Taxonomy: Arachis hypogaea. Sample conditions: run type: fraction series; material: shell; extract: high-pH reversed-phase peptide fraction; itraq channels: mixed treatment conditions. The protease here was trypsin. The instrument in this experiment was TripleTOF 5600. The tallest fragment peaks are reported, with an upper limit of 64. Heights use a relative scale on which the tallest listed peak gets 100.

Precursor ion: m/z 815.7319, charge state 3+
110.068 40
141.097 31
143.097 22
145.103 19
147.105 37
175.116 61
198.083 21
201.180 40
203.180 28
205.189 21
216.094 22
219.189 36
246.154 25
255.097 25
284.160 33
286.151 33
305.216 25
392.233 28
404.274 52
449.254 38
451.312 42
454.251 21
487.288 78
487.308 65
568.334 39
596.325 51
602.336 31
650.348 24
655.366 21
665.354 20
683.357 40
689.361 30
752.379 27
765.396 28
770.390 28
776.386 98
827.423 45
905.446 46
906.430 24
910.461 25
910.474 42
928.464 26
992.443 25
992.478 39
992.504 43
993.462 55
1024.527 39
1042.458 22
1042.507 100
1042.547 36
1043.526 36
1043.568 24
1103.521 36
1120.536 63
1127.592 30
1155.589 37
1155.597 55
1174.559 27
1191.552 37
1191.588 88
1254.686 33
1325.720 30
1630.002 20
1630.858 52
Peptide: [iTRAQ8plex]-SGFSSGTNLVAQSESSDAIQR
P(correct): 99%
Molecular formula: C94[13C]7H165N30[15N]O39
Monoisotopic mass: 2444.2086 Da
Precursor error: -14.2 ppm
Bond coverage: 16 of 20
Residues whose order the peaks leave open: S1-F3, A18-Q20
Identified fragments: 175.116 y1, 487.308 y4, 602.336 y5, 689.361 y6, 776.386 y7, 905.446 y8, 992.478 y9, 1120.536 y10, 1191.552 y11, 596.325 b3, 683.357 b4, 770.390 b5, 827.423 b6, 928.464 b7, 1042.507 b8, 1155.597 b9, 1254.686 b10, 1325.720 b11, 286.151 y2-NH3, 665.354 b4-H2O, 752.379 b5-H2O, 910.461 b7-H2O, 568.334 a3, 305.216 cleaved tag